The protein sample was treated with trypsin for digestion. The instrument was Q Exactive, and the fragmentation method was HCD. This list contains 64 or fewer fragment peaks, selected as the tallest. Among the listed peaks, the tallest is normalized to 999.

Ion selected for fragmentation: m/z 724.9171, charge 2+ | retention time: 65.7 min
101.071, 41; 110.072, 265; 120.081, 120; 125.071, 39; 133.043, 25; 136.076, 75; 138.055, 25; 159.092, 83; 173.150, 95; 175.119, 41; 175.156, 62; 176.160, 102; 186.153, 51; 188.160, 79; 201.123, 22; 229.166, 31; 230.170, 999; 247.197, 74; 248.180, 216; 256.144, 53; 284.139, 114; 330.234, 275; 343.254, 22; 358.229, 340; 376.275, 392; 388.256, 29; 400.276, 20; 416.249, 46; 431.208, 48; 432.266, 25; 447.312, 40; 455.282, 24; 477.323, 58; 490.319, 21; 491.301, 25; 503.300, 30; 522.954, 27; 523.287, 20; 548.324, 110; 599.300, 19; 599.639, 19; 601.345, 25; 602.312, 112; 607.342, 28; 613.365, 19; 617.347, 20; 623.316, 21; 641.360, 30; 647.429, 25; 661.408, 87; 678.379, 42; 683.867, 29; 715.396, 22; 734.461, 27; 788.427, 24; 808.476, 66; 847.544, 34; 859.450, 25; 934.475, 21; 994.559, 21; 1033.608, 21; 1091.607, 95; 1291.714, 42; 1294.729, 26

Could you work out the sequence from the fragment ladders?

The precursor sits at m/z 724.9171 with charge 2+, so the neutral mass is 1447.820 Da.

Starting from water plus a proton (19.018), the y series reads from the C-terminus:
y1 376.275: +357.257 = K(+229.16)
y2 491.301: +115.026 = D
y3 548.324: +57.023 = G
y4 661.408: +113.084 = L/I
y5 808.476: +147.068 = F
y6 994.559: +186.083 = W
y7 1091.607: +97.048 = P
Step from the final y ion to the whole peptide (MH+): 357.22 = Q with the terminal +229.16

b series | from N-terminus | start H+ (1.007):
b1 358.229: +357.222 = Q with the terminal +229.16
b2 455.282: +97.053 = P
b3 641.360: +186.078 = W
b4 788.427: +147.067 = F

matched_peptide = [TMT6plex]-QPWFLGDK[TMT6plex]; calculated_mass = 1447.823 Da. The masses do not tell L from I, so that choice is not read from the ladders.

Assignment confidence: 99%
Labelled peaks: {"101.071": "Q immonium", "120.081": "F immonium", "159.092": "W immonium", "230.170": "tag ion", "330.234": "a1", "358.229": "b1", "376.275": "y1", "431.208": "internal PWF", "455.282": "b2", "491.301": "y2", "548.324": "y3", "613.365": "a3", "641.360": "b3", "661.408": "y4", "788.427": "b4", "808.476": "y5", "994.559": "y6", "1091.607": "y7"}